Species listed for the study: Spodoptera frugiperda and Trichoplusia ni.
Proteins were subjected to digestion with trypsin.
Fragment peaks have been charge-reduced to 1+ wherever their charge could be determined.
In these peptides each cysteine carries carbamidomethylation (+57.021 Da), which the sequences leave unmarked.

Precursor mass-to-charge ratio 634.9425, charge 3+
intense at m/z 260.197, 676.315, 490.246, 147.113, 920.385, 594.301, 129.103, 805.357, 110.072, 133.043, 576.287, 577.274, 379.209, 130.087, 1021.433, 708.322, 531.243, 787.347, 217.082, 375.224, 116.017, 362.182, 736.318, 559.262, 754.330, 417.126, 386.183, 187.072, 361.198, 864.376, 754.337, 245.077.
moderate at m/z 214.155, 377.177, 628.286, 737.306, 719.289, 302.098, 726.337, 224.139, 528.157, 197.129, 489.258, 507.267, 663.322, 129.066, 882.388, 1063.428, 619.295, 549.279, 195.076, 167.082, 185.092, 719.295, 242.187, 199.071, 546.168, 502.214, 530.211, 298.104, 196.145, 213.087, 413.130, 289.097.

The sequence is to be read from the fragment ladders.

The precursor's neutral mass is 1901.806 Da, given m/z 634.9425 and charge 3+.

y ladder from the C-terminus, baseline water + proton = 19.018:
y1 147.113: +128.095 = K
y2 260.197: +113.084 = L/I
y3 375.224: +115.027 = D
y4 490.246: +115.022 = D
y5 619.295: +129.049 = E
y6 676.315: +57.020 = G
y7 805.357: +129.042 = E
y8 920.385: +115.028 = D
y9 1021.433: +101.048 = T
From the final y ion to the full peptide (MH+): 881.38 = residues left unassigned

b ladder (N-terminus first), start = proton (1.007):
b 379.209: +378.202 = residues left unassigned
b 507.267: +128.058 = Q
b 594.301: +87.034 = S
b 754.330: +160.029 = C(+57.02)
b 882.388: +128.058 = Q

Result: [378.202 Da]QSCQTDEGEDDLK, incomplete where a mass is shown. Mass does not tell L from I, so L stands for either.

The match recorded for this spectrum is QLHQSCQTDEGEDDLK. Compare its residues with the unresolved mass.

378.202: QLH, 378.202 by calculation
Peptide mass: 1901.806 Da (calculated).

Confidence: almost certain, 99%
Annotation: 110.072 (imm(H)) | 129.103 (y1-H2O) | 130.087 (y1-NH3) | 133.043 (imm(C(cam))) | 147.113 (y1) | 187.072 (EG internal) | 199.071 (TD-H2O internal) | 214.155 (a2) | 217.082 (TD internal) | 224.139 (b2-H2O) | 242.187 (y2-H2O) | 245.077 (DE internal) | 260.197 (y2) | 289.097 (CQ internal) | 302.098 (DEG internal) | 361.198 (b3-H2O) | 362.182 (b3-NH3) | 375.224 (y3) | 379.209 (b3) | 417.126 (GEDD internal) | 489.258 (b4-H2O) | 490.246 (y4) | 502.214 (y9-H2O²⁺) | 507.267 (b4) | 576.287 (b5-H2O) | 577.274 (b5-NH3) | 594.301 (b5) | 619.295 (y5) | 676.315 (y6) | 726.337 (a6) | 736.318 (b6-H2O) | 737.306 (b6-NH3) | 754.330 (b6) | 787.347 (y7-H2O) | 805.357 (y7) | 864.376 (b7-H2O) | 882.388 (b7) | 920.385 (y8) | 1021.433 (y9)